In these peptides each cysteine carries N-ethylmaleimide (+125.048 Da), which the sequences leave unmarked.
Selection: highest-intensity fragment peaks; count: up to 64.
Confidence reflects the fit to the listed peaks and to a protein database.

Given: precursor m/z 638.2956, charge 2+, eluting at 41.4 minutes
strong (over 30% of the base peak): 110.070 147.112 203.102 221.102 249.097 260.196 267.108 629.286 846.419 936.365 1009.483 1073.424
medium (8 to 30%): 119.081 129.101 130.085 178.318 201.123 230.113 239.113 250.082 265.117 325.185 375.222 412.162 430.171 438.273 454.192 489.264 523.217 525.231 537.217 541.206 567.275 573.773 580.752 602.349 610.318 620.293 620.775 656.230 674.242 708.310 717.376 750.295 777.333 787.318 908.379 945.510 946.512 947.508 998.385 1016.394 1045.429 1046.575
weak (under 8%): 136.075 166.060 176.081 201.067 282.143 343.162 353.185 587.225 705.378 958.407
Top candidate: EHYEDINDIK 0.99
Modifications: none; Molecular formula: C55H82N14O21; Precursor mass error: -1.0 ppm; Matched intensity: 53%
What each peak is:
110.070: imm. H
129.101: y1-H2O
130.085: y1-NH3
136.075: imm. Y
147.112: y1
239.113: a2
249.097: b2-H2O
260.196: y2
267.108: b2
343.162: int DIN
375.222: y3
412.162: b3-H2O
430.171: b3
489.264: y4
541.206: b4-H2O
573.773: y9++
602.349: y5
629.286: p-H2O++
656.230: b5-H2O
674.242: b5
717.376: y6
787.318: b6
846.419: y7
998.385: b8-H2O
1009.483: y8
1016.394: b8

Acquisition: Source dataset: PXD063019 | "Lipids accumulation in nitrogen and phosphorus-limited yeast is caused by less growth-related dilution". Species listed for the study: Yarrowia lipolytica and Rhodotorula toruloides. Digestion: trypsin. The technique used to fragment the peptides was HCD.